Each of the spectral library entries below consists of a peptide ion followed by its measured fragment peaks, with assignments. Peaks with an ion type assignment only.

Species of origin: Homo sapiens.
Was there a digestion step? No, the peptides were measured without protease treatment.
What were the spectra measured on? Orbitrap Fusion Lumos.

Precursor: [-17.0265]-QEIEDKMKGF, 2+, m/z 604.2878
120.08 1 Imm-F
166.09 2 y1
223.11 5 y2
326.17 3 a3
351.20 4 y3
354.17 4 b3
358.16 1 int. IED
482.24 3 y4
503.26 2 int. DKMK
610.34 5 y5
725.36 9 y6
836.40 7 y7-18
839.36 2 b7-18
854.41 11 y7
857.37 6 b7
967.49 9 y8
985.47 5 b8
1024.48 3 b9-18
1042.49 7 b9
1207.56 100 prec
Estimated confidence: 99%

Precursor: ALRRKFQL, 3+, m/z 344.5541
120.08 37 Imm-F
132.10 29 y1
157.13 25 a2
185.13 5 b2
243.13 7 y2-17
304.70 7 b5-17^2
469.34 4 a4
497.33 39 b4
608.40 14 b5-17
625.43 53 b5
744.50 100 a6
754.49 73 b6-18
755.47 19 b6-17
772.50 73 b6
883.53 66 b7-17
943.58 20 y7-17
Estimated confidence: 99%

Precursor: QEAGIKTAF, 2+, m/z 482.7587
120.08 46 Imm-F
166.09 94 y1
230.11 30 a2
237.12 31 y2
240.10 23 b2-18
241.08 34 b2-17
258.11 26 b2
301.19 13 int. KTA
312.12 32 b3-17
368.16 11 b4-18
369.14 37 b4-17
370.24 11 int. AGIK
466.27 95 y4
579.35 23 y5
609.34 44 b6-18
636.37 66 y6
707.41 100 y7
710.38 30 b7-18
711.37 29 b7-17
781.42 68 b8-18
799.43 27 b8
836.45 14 y8
Estimated confidence: 99%

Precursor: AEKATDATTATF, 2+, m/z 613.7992
120.08 29 Imm-F
159.08 6 int. DA-28
166.09 49 y1
173.09 23 a2
187.07 7 int. DA
189.09 6 int. TD-28
201.09 10 b2
217.08 7 int. TD
249.12 11 y2-18
267.13 86 y2
320.16 13 y3-18
400.22 9 b4
421.21 15 y4-18
501.27 9 b5
616.29 18 b6
687.33 16 b7
760.38 18 a8
770.37 27 b8-18
788.38 30 b8
861.43 7 a9
871.41 100 b9-18
880.41 7 y9-18
889.42 32 b9
942.45 64 b10-18
960.46 69 b10
1008.50 18 y10-18
1043.50 42 b11-18
1061.51 49 b11
Estimated confidence: 99%